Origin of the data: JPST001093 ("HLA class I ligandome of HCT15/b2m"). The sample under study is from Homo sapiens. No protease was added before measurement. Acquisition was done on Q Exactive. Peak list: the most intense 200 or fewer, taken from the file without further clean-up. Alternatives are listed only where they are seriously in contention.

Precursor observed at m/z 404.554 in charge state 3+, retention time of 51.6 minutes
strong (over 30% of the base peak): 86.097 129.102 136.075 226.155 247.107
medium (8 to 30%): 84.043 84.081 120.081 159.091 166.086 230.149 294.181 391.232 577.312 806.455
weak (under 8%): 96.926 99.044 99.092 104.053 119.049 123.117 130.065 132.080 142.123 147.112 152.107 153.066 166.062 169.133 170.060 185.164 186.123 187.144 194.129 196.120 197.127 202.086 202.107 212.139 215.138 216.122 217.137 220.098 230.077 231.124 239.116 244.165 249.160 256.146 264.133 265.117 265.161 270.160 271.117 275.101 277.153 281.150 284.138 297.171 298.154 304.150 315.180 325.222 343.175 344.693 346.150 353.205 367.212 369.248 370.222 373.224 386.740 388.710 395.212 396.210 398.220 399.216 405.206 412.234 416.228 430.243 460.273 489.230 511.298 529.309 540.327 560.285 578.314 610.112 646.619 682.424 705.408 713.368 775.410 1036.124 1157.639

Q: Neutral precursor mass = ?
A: First m/z − 1.00728, then × 3: 1210.640 Da.

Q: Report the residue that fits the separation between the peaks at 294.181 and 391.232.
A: The gap amounts to 97.051; the matching residue is proline (P) at residue mass 97.053.

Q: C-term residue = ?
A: Phenylalanine, i.e. F.

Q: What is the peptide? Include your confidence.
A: EYLTKWPKF - near certain

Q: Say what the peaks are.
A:
  84.043 imm(E-H2O)
  84.081 imm(K-NH3)
  86.097 imm(L/I)
  120.081 imm(F)
  136.075 imm(Y)
  159.091 imm(W)
  166.086 y1
  187.144 int LT-CO
  196.120 y3 2+
  197.127 int LT-H2O
  212.139 int TK-H2O
  215.138 int LT
  226.155 int PK
  230.149 int TK
  256.146 int WP-CO
  265.117 a2
  275.101 b2-H2O
  277.153 y2-NH3
  284.138 int WP
  294.181 y2
  315.180 int KW
  344.693 y5-NH3 2+
  353.205 y5 2+
  373.224 y3-H2O
  391.232 y3
  398.220 int TKW-H2O
  412.234 int KWP
  416.228 int TKW
  460.273 y7 2+
  489.230 b4-H2O
  529.309 int LTKW
  540.327 int KWPK
  560.285 y4-NH3
  577.312 y4
  578.314 y4 iso1
  705.408 y5
  806.455 y6